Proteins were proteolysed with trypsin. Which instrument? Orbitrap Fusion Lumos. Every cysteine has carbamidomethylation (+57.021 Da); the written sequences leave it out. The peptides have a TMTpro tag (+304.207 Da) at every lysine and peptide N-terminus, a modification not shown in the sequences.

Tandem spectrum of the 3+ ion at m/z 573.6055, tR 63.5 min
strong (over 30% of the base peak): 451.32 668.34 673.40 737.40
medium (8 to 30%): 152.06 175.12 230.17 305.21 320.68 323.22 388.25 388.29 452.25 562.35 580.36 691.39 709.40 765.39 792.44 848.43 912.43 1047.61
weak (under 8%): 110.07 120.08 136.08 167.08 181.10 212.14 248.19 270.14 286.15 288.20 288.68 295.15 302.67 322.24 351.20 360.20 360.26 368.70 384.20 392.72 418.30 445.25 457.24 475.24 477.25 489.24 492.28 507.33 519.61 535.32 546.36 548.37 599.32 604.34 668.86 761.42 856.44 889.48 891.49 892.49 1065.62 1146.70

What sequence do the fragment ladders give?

The precursor at m/z 573.6055 with charge 3+ has a neutral mass of 1717.795 Da.

y series, C-terminal end first, starting from the mass of water plus a proton (19.018):
y1 451.32: +432.30 = K(+304.21)
y2 580.36: +129.04 = E
y3 709.40: +129.04 = E
y4 856.44: +147.04 = M(+15.99)
Last y -> MH+ (whole peptide): 862.36 = a gap, left open

With a proton (1.007) as the starting point, the b ladder from the N-terminus reads:
b1 452.25: +451.24 = M(+15.99) with the terminal +304.21
b2 599.32: +147.07 = F

From b 599.32, y 856.44 and the neutral mass: 264.05 = a gap, left open

From these steps alone: M[Oxidation]F[264.05]M[Oxidation]EEK.

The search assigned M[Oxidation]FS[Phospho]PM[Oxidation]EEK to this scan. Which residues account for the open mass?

- S[Phospho]P: calculated 264.051, observed 264.05
Peptide mass: 1717.795 Da (calculated).

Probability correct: 99%
Fragment ions:
| m/z | ion |
|---|---|
| 451.32 | y1 |
| 580.36 | y2 |
| 709.40 | y3 |
| 856.44 | y4 |
| 477.25 | y5^2 |
| 452.25 | b1 |
| 599.32 | b2 |
| 562.35 | y2-H2O |
| 691.39 | y3-H2O |
| 792.44 | y4-CH4SO |
| 445.25 | y5-CH4SO^2 |
| 535.32 | b2-CH4SO |
| 668.34 | b3-H3PO4 |
| 765.39 | b4-H3PO4 |
| 912.43 | b5-H3PO4 |
| 120.08 | imm F |
| 305.21 | cleaved tag |